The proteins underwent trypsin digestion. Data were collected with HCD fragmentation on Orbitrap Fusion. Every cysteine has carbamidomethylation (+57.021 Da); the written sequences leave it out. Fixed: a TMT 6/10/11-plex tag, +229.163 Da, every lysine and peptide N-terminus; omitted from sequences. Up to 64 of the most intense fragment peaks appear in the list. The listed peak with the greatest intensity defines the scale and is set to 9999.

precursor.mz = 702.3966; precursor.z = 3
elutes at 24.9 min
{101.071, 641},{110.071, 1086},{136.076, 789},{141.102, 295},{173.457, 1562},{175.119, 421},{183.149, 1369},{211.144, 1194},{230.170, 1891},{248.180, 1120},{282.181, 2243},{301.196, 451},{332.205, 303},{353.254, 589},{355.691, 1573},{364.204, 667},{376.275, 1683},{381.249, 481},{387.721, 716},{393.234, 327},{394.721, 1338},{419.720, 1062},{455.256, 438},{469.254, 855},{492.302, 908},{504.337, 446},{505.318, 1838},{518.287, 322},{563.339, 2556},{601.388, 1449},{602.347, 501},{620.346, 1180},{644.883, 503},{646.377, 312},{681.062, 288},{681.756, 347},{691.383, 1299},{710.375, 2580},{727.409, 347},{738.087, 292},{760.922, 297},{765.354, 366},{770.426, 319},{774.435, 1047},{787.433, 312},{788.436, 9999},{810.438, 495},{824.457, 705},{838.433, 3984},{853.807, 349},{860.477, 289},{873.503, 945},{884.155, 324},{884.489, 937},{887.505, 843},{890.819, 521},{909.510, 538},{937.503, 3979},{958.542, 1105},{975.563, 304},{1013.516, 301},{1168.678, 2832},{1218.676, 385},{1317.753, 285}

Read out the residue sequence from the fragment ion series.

Precursor m/z 702.3966 at 3+ works out to 2104.168 Da neutral mass.

y ladder as read from the C-terminus, with water plus a proton (19.018) as the base:
y1 376.275: +357.257 = K(+229.16)
y2 505.318: +129.043 = E
y3 620.346: +115.028 = D
y4 691.383: +71.037 = A
y5 788.436: +97.053 = P
y6 887.505: +99.069 = V
y7 958.542: +71.037 = A
y9 1168.678: +210.136 = maybe L/I + P; order not shown
The last y ion falls 936.50 short of MH+, which corresponds to a stretch that the mass alone does not identify

b fragments, read from the N-terminus, starting with one proton (1.007):
b1 393.234: +392.227 = Y with the terminal +229.16
b2 492.302: +99.068 = V
b3 563.339: +71.037 = A
b4 710.375: +147.036 = M(+15.99)
b5 838.433: +128.058 = Q
b6 937.503: +99.070 = V
b(n) 1218.676: +281.173 = a stretch that the mass alone does not identify
b(n) 1317.753: +99.077 = V

That gives YVAM[+15.9949]QV(210.136 Da)AVPADEK; these steps do not settle the rest.

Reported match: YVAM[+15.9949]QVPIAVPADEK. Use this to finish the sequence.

210.136 = PI (calculated 210.137)
Peptide mass: 2104.164 Da (calculated).

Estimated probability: 0.99
Fragment ions: imm(Q) = 101.071, imm(Y) = 136.076, internal-PI-CO = 183.149, internal-PI = 211.144, cleaved tag = 230.170, internal-PIA = 282.181, y1 = 376.275, internal-VPIA = 381.249, b1 = 393.234, y5 2+ = 394.721, b2 = 492.302, y2 = 505.318, b3 = 563.339, y3 = 620.346, b4-CH4SO = 646.377, parent-CH4SO 3+ = 681.062, y4 = 691.383, b4 = 710.375, y5-H2O = 770.426, b5-CH4SO = 774.435, y5 = 788.436, a5 = 810.438, b5 = 838.433, b6-CH4SO = 873.503, y6 = 887.505, a6 = 909.510, b6 = 937.503, y7 = 958.542, y9 = 1168.678, b9 = 1218.676, b10 = 1317.753